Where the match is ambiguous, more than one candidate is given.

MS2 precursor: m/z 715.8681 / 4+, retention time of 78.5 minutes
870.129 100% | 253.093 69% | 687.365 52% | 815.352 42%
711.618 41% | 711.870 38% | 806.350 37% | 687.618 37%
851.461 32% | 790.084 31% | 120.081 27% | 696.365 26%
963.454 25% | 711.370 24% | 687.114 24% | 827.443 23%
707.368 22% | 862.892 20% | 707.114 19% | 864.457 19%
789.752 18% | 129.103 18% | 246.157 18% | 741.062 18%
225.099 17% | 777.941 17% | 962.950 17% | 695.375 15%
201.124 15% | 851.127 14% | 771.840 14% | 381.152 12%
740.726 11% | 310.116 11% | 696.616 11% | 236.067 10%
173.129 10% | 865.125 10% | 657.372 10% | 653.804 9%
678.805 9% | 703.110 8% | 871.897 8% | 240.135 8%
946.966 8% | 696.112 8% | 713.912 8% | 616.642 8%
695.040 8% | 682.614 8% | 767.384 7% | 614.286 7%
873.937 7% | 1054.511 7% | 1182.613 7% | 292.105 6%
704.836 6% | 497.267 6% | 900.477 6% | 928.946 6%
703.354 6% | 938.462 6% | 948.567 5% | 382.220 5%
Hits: {"DHGALFHRQEDQLATLQQQLREAR": "90%"}
Modified residues: none
Chemical formula: C121H194N42O39
Calculated monoisotopic mass: 2859.4488 Da
Bonds covered: 11 of 23
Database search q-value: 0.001
From protein: Rab GTPase-binding effector protein 1 isoform X1 (LOC113502180, A0A7E5WFD3)
Location: 397-420
Taxon: Trichoplusia ni
Neutral mass: 2859.443 Da
Interpreted peaks: 246.157: y2, 657.372: y11^2, 713.912: y12^2, 777.941: y13^2, 695.040: y17^3, 740.726: y18^3, 789.752: y19^3, 827.443: y20^3, 851.127: y21^3, 870.129: y22^3, 687.114: y23^4, 253.093: b2, 310.116: b3, 381.152: b4, 653.804: b11^2, 292.105: b3-H2O, 225.099: a2, 711.370: p-H2O^4, 711.618: p-NH3^4, 120.081: Imm-F, 687.365: y23^4 isotope, 687.618: y23^4 2nd isotope, 695.375: y17^3 isotope, 711.870: p-NH3^4 isotope, 741.062: y18^3 isotope, 790.084: y19^3 isotope, 851.461: y21^3 isotope

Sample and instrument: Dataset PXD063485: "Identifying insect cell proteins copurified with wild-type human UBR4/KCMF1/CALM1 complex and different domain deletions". Sample source (organism): Trichoplusia ni. Conditions of this sample: strain: High Five cells; material: purified recombinant human UBR4/KCMF1/CALM1 complex with copurified insect proteins; extract: HisTrap affinity and size-exclusion purification. Proteins were proteolysed with Asp-N. Fragmentation by HCD; spectra measured on Orbitrap Exploris 480.